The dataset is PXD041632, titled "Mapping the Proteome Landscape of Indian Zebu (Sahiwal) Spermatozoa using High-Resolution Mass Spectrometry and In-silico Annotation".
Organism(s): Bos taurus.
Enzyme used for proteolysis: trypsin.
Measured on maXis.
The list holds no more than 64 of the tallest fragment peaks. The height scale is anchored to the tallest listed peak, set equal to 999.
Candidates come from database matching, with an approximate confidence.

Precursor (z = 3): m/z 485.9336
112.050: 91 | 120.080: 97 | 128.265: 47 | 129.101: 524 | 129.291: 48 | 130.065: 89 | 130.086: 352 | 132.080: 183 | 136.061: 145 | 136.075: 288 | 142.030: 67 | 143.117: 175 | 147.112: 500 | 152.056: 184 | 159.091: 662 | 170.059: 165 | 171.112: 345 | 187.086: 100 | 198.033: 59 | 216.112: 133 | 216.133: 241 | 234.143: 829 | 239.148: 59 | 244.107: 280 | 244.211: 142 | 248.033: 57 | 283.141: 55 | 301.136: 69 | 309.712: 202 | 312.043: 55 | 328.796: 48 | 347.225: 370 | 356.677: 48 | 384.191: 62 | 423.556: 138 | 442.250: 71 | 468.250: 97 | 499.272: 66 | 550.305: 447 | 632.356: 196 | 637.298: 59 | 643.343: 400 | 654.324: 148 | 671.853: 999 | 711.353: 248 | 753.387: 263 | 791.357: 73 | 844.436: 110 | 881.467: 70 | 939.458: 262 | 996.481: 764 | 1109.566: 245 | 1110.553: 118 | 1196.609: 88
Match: LGWVRPDLGDLSK - almost certain, 99%
Modifications: none
Calculated monoisotopic mass: 1454.7882 Da
Mass error: -6.3 ppm
Matched intensity: 61%
Bond coverage: 8 of 12
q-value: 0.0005
Source protein: NADH dehydrogenase [ubiquinone] 1 alpha subcomplex subunit 8 (NDUFA8, P42029)
Residues the ladder does not order: V4-R5, P6-D7, L8-D10
Peak identities: y12^2 671.853, y2 234.143, Imm-W 159.091, y1-H2O 129.101, y1 147.112, y10^2 550.305, y11^2 643.343, y3 347.225, y1-NH3 130.086, b2 171.112, int. GW 244.107, b10 1109.566, y2-H2O 216.133, y6 632.356, a2 143.117, int. GW-CO 216.112, y8 844.436, int. VRPD 468.250, int. WVR 442.250, int. GWVR 499.272